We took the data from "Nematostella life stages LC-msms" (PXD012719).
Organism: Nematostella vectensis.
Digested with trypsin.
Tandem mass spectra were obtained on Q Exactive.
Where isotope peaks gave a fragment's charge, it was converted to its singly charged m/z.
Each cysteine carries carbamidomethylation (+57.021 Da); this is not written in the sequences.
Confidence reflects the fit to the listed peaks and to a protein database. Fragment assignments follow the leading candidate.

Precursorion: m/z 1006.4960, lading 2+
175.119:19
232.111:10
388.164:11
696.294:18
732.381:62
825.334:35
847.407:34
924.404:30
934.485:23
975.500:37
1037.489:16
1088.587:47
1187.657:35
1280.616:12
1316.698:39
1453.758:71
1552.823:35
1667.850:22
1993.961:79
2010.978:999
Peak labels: 175.119 [y1 +R]; 732.381 [y6]; 847.407 [y7 +D]; 975.500 [y8 +K]; 1088.587 [y9 +L]; 1187.657 [y10 +V]; 1316.698 [y11 +E]; 1453.758 [y12 +H]; 1552.823 [y13 +V]; 1667.850 [y14 +D]; 696.294 [b7]; 825.334 [b8 +E]; 924.404 [b9 +V]; 1037.489 [b10 +L]; 1280.616 [b12 +KD]
First choice: TGADDVHEVLKDGQVLCR - 99%
Mods: only the fixed ones
Precursor mass error: -0.9 ppm
Bonds covered: 10 of 17
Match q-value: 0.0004
Taxon: Nematostella vectensis
Order not shown by the fragments: T1-D4, G13-C17